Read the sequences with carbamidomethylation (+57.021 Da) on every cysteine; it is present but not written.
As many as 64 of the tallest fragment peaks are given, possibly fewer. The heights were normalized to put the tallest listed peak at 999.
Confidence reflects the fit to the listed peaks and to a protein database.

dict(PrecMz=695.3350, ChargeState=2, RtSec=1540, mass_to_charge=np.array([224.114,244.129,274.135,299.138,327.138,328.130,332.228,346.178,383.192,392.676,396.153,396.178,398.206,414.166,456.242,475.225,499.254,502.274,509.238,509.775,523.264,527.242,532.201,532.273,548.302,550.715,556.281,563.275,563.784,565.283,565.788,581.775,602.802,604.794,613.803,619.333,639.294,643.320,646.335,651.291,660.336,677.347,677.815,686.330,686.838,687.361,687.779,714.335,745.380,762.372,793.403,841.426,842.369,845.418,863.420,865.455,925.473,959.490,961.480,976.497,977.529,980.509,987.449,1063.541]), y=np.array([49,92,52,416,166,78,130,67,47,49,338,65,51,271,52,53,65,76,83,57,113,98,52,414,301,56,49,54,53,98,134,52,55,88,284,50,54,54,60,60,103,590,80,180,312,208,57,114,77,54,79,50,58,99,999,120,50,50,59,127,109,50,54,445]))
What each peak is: 244.129 = internal DK | 299.138 = a2 | 327.138 = b2 | 332.228 = y3 | 396.153 = b3-H2O | 414.166 = b3 | 499.254 = a4 | 509.238 = b4-H2O | 523.264 = y9-H2O++ | 527.242 = b4 | 532.201 = internal WETD | 532.273 = y9++ | 548.302 = y5 | 604.794 = y10-H2O++ | 613.803 = y10++ | 677.347 = y6 | 686.330 = p-H2O++ | 842.369 = b6 | 845.418 = y7-H2O | 863.420 = y7 | 959.490 = y8-NH3 | 976.497 = y8 | 1063.541 = y9
Peptide: YYSIWETDKGK
Confidence in the match: 99%
PTMs: none; Formula: C65H92N14O20; Calculated monoisotopic mass: 1388.6612 Da; Mass error: -4.2 ppm; Explained intensity: 64%; Measured neutral mass: 1388.655 Da

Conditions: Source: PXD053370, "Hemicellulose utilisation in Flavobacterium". The biological source of the sample is Flavobacterium sp. F52. Sample details: strain: DSM2064 (UW101); material: whole cells; medium: minimal A medium with glucose. The protease used was trypsin. Which instrument? Orbitrap Fusion.